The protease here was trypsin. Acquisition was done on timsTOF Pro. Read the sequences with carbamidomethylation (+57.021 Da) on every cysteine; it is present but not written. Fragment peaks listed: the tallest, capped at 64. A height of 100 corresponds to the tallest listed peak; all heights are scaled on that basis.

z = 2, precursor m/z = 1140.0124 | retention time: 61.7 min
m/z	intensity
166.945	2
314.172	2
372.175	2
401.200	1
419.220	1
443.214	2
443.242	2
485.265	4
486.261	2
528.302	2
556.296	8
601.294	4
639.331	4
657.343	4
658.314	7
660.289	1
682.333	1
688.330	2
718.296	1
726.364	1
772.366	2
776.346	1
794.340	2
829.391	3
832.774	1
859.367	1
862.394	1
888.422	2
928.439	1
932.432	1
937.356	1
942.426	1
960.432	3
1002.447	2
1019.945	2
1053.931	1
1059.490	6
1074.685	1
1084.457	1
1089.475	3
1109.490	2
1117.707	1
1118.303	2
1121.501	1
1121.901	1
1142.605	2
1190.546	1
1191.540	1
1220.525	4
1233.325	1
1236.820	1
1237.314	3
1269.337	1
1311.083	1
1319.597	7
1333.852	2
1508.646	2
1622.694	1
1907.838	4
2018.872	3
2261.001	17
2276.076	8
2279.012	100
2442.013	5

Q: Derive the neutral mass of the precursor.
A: 2278.010 Da, calculated as (m/z − 1.00728) × 2.

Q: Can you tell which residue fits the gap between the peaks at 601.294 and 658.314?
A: The gap comes to 57.020. The residue that fits is glycine (G), residue mass 57.021.

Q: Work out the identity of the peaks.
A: 601.29 y5; 658.31 y6 +G; 1002.45 y9 +DQT; 1089.48 y10 +S; 1220.53 y11 +M; 1319.60 y12 +V; 660.29 y12++; 1622.69 y15 +DGM; 1907.84 y18 +LAT; 372.18 b3 +LEE; 485.27 b4 +L; 556.30 b5 +A; 657.34 b6 +T; 772.37 b7 +D; 829.39 b8 +G; 960.43 b9 +M; 1059.49 b10 +V; 1190.55 b11 +M; 2018.87 y19-H2O; 639.33 b6-H2O; 942.43 b9-H2O; 528.30 a5; 932.43 a9; 2279.01 parent; 314.17 int. ELA; 401.20 int. LATD; 443.21 int. EELA; 1191.54 b11 isotope

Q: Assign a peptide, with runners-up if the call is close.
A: LEELATDGMVMSDQTGPEEAR 99%

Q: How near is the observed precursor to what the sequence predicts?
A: theoretical_mz=1140.0119; error=+0.4 ppm.

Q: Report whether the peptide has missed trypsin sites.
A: No, none.

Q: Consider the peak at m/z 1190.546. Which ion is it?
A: The ion observed at m/z 1190.546 is b11. It represents the first 11 residues (LEELATDGMVM), charge 1+.